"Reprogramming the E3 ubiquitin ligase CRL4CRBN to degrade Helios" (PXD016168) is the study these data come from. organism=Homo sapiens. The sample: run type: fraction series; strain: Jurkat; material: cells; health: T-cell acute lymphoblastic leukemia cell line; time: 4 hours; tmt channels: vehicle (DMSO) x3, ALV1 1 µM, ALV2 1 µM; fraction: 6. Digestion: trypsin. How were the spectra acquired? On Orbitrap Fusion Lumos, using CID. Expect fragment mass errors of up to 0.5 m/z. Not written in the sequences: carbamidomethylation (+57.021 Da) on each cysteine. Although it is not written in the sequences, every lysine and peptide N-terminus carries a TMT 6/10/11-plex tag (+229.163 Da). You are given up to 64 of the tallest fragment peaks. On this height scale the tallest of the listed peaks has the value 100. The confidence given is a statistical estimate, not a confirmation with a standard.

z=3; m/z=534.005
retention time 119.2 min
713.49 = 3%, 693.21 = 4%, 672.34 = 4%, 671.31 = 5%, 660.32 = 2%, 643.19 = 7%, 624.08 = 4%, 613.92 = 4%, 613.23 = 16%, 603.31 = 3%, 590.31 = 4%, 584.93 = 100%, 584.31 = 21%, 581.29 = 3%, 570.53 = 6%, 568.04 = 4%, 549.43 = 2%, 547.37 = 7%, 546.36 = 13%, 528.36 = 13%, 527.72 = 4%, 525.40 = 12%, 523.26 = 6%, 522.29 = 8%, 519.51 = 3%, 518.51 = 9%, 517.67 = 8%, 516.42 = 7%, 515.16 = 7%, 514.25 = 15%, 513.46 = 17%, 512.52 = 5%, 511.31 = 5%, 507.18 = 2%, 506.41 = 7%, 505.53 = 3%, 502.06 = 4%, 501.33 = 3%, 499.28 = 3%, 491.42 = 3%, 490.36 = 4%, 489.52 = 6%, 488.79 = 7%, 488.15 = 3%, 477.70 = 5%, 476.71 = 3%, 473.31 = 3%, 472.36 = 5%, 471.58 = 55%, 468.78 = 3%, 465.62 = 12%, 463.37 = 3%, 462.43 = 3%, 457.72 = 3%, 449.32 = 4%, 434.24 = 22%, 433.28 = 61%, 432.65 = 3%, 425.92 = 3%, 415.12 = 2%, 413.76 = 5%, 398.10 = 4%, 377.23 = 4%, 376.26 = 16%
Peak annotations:
| m/z | ion |
|---|---|
| 433.28 | y2 |
| 471.58 | b6 2+ |
| 434.24 | y2 isotope |
| 584.31 | b8 2+ |
| 613.23 | b9 2+ |
| 376.26 | y1 |
| 546.36 | y3 |
| 377.23 | y1 isotope |
Putative peptide: HNTVIFILGK
Match confidence: 0.85
PTMs: only the fixed ones | Matched intensity: 35% | Bond coverage: 4 of 9 | Organism: Homo sapiens | Order not fixed by the main ion series: H1-F6